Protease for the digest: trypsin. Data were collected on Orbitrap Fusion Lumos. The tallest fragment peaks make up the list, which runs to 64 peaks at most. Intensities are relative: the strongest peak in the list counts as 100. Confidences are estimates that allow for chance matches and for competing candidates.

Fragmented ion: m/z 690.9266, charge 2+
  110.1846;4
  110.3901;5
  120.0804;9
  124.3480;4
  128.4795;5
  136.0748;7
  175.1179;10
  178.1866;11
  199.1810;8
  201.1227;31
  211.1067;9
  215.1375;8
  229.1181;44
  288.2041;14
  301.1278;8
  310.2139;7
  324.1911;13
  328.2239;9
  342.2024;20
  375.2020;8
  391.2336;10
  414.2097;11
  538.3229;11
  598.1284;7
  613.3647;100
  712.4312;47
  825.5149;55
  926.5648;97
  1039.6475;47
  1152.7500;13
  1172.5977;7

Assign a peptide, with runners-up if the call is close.
EVLLTLVPVELR (almost certain, 99%)

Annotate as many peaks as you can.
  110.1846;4 n/a
  110.3901;5 n/a
  120.0804;9 n/a
  124.3480;4 n/a
  128.4795;5 n/a
  136.0748;7 n/a
  175.1179;10 y1
  178.1866;11 n/a
  199.1810;8 n/a
  201.1227;31 a2
  211.1067;9 b2-H2O
  215.1375;8 internal LT
  229.1181;44 b2
  288.2041;14 y2
  301.1278;8 n/a
  310.2139;7 internal LVP
  324.1911;13 b3-H2O
  328.2239;9 internal LLT
  342.2024;20 b3
  375.2020;8 n/a
  391.2336;10 n/a
  414.2097;11 n/a
  538.3229;11 b5-H2O
  598.1284;7 n/a
  613.3647;100 y5
  712.4312;47 y6
  825.5149;55 y7
  926.5648;97 y8
  1039.6475;47 y9
  1152.7500;13 y10
  1172.5977;7 n/a

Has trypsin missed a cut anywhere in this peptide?
Count: 0.

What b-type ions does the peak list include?
b2 and b3.